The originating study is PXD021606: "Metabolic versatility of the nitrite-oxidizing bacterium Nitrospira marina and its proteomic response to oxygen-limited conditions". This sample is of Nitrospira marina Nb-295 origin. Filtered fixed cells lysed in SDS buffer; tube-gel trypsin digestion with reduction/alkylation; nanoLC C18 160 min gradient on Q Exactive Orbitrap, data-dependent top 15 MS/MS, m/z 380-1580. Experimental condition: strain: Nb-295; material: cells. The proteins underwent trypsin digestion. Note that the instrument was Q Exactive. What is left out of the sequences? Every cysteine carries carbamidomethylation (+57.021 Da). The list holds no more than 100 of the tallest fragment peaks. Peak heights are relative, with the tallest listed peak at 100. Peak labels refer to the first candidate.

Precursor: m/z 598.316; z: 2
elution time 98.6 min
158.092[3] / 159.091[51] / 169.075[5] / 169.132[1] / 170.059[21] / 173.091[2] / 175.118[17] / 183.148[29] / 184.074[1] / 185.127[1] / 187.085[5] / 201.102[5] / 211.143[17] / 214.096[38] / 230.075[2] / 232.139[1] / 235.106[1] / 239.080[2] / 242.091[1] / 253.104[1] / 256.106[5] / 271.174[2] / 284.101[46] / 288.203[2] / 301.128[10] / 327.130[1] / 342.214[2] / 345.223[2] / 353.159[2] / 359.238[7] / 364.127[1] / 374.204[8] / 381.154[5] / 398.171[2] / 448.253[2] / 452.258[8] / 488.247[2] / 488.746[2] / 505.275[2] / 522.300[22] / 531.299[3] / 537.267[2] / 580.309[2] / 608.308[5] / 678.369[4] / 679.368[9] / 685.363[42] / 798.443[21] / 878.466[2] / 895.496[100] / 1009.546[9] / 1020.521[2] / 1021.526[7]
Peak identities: 175.118: y1, 288.203: y2, 359.238: y3, 522.300: y4, 685.363: y5, 798.443: y6, 895.496: y7, 448.253: y7(2+), 1009.546: y8, 505.275: y8(2+), 301.128: b2, 158.092: y1-17, 271.174: y2-17, 342.214: y3-17, 878.466: y7-17, 284.101: b2-17, 381.154: b3-17, 183.148: int. PL-28, 185.127: int. AI, 211.143: int. PL, 235.106: int. YA, 327.130: int. YY, 374.204: int. PLY, 398.171: int. YYA, 488.247: int. NPLY, 537.267: int. PLYY, 608.308: int. PLYYA, 159.091: Imm-W
Call: WNPLYYAIR (secure, 99%)
PTMs: none
Elemental formula: C59H82N14O13
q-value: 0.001
Source protein: Nitrite oxidoreductase beta subunit (nxrB, U6BLS7)
Protein positions: 283-291
Observed mass: 1194.617 Da
Residues the ladder does not order: none